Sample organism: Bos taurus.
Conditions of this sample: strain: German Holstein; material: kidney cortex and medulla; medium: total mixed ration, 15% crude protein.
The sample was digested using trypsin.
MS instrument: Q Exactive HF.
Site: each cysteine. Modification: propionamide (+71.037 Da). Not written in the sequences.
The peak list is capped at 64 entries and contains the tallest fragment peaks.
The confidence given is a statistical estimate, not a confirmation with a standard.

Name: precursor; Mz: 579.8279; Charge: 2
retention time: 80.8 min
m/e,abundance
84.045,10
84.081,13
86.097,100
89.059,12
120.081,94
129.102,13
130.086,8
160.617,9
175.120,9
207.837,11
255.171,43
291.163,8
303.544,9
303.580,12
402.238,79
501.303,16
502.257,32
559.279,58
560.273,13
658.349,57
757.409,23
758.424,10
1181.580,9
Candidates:
1. [Formyl]-IIFVVGGPGSGK: 90%
Calculated mass: 1157.6445 Da; Cleavages seen: 6 of 11; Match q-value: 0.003; From protein: Adenylate kinase isoenzyme 1 (AK1, P00570); Residues: 10-21; Precursor neutral mass: 1157.641 Da
Annotated peaks:
Imm-K-NH3: 84.08
Imm-L/I: 86.10
Imm-F: 120.08
y_1-H2O: 129.10
y_1-NH3: 130.09
b_2: 255.17
y_3: 291.16
b_3: 402.24
b_4: 501.30
y_6: 502.26
y_7: 559.28
y_8: 658.35
y_9: 757.41